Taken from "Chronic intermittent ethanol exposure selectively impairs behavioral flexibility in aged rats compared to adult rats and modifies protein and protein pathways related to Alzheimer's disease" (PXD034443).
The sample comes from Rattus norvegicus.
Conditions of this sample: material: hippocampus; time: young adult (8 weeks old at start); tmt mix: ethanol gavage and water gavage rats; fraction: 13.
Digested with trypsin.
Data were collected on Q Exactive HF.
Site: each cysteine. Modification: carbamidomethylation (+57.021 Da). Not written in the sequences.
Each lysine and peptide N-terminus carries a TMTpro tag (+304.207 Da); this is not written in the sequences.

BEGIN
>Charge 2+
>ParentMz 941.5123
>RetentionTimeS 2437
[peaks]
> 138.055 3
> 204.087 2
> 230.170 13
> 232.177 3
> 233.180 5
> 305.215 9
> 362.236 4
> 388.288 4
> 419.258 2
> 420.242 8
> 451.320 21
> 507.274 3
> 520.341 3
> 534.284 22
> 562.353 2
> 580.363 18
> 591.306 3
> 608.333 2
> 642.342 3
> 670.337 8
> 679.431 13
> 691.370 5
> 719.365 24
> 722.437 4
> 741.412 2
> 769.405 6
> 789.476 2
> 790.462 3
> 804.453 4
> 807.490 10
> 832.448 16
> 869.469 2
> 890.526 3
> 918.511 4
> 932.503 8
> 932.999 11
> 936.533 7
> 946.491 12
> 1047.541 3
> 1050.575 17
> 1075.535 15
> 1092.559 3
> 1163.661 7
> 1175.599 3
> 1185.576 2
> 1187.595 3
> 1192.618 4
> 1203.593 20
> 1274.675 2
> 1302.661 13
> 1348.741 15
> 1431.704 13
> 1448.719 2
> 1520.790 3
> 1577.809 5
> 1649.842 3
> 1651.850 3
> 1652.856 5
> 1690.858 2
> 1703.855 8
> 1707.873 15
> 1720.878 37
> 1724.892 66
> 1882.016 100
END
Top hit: GGDGQINEQVEK (prob. 0.99)
Modified residues: only the fixed ones
Monoisotopic mass: 1881.0089 Da
Mass error: +0.6 ppm
Intensity explained: 63%
Bond coverage: 11 of 11
Order not fixed by the main ion series: none
Matched peaks:
305.22 → cleaved tag
362.24 → b_1
419.26 → b_2
451.32 → y_1
534.28 → b_3
562.35 → y_2-18
580.36 → y_2
591.31 → b_4
679.43 → y_3
691.37 → a_5
719.37 → b_5
789.48 → y_4-18
790.46 → y_4-17
804.45 → a_6
807.49 → y_4
832.45 → b_6
932.50 → parent-18^2
933.00 → parent-17^2
936.53 → y_5
946.49 → b_7
1047.54 → a_8
1050.58 → y_6
1075.54 → b_8
1163.66 → y_7
1175.60 → a_9
1185.58 → b_9-18
1203.59 → b_9
1302.66 → b_10
1348.74 → y_9
1431.70 → b_11
1520.79 → y_11
1882.02 → parent